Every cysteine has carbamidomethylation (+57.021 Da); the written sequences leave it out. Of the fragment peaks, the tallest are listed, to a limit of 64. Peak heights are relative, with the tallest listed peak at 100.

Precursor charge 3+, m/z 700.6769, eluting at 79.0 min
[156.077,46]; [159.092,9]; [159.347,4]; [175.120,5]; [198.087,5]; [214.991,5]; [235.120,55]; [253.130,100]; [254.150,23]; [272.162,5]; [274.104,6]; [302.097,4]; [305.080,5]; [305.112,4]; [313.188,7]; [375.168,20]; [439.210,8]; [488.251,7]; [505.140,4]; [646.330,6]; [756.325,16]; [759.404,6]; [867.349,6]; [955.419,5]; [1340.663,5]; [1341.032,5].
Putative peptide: GTIIM[Oxidation]NLLSDAAQSETWPH
How sure: 0.90
Could also be: none
Elemental formula: C91H142N24O31S; Theoretical neutral mass: 2098.9994 Da; Backbone bonds with an ion: 8 of 18; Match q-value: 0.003; From protein: Ketol-acid reductoisomerase, mitochondrial (SMACR_03111, A0A8S8ZUD5); Position in protein: 143-161; Neutral mass: 2099.009 Da; Cleavage: one end was not made by the enzyme; Stretches of unproven order: G1-I3, I4-N6, L8-A11, A12-Q13, S14-T16
Annotation:
ion	m/z
y1	156.077
Imm-W	159.092
y2-H2O	235.120
y2	253.130
b3-H2O	254.150
b3	272.162
int(SDA)	274.104
int(IM[Oxidation]N)	375.168
y3	439.210
int(IIM[Oxidation]N)	488.251
b6	646.330
y6	756.325
b7	759.404
y7-NH3	867.349
y8	955.419

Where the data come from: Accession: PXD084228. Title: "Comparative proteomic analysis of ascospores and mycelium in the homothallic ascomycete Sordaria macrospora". organism=Sordaria macrospora. Experimental condition: genotype: wild type; medium: SWG medium. Digest: trypsin. The measurements used Q Exactive HF as the mass spectrometer and HCD for fragmentation.